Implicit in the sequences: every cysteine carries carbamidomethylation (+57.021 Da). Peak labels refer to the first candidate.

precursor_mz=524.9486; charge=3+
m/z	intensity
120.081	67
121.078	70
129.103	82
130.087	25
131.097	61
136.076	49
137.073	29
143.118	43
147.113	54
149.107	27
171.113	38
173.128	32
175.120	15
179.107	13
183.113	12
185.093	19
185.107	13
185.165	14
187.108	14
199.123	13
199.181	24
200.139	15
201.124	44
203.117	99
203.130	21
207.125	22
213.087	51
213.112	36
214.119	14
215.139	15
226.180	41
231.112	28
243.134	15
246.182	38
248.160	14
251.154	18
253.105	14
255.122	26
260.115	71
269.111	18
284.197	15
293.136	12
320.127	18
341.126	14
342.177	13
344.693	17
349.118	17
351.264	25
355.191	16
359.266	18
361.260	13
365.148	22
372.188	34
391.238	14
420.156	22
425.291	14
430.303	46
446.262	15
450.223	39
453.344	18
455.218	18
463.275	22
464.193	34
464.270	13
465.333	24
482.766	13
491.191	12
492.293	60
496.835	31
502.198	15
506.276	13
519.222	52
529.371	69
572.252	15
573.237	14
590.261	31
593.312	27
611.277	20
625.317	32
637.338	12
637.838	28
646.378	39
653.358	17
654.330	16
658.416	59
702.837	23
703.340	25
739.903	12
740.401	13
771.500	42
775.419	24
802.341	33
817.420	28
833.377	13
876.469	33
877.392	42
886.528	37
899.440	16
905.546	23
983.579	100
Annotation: 147.113 (y1); 246.182 (y2); 359.266 (y3); 430.303 (y4); 529.371 (y5); 658.416 (y6); 771.500 (y7); 886.528 (y8); 983.579 (y9); 492.293 (y9++); 171.113 (b2); 372.188 (b4); 519.222 (b5); 590.261 (b6); 802.341 (b8); 129.103 (y1-H2O); 130.087 (y1-NH3); 502.198 (b5-NH3); 572.252 (b6-H2O); 573.237 (b6-NH3); 143.118 (a2); 284.197 (int VAI); 349.118 (int SNM[Oxidation]); 420.156 (int ASNM[Oxidation]); 455.218 (int PDLE); 625.317 (int PDLEVA)
Candidate sequences:
1. VASNM[Oxidation]APDLEVAIVK (0.99)
Measured neutral mass: 1571.824 Da
Order not shown by the fragments: V1-A2, S3-N4

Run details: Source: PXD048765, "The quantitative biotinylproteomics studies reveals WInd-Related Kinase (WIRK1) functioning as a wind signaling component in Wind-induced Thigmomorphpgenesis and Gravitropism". Derived from Arabidopsis thaliana. Arabidopsis transgenic plants expressing TurboID alone or fused to MKK1 or MKK2 were grown with biotin and estradiol, given a short wind treatment, and analysed by proximity-labeling biotinylproteomics with 15N/14N metabolic labeling. The aim was to find proteins near MKK1 and MKK2 in wind force signaling. The mass spectrometer used for acquisition was Orbitrap Fusion Lumos.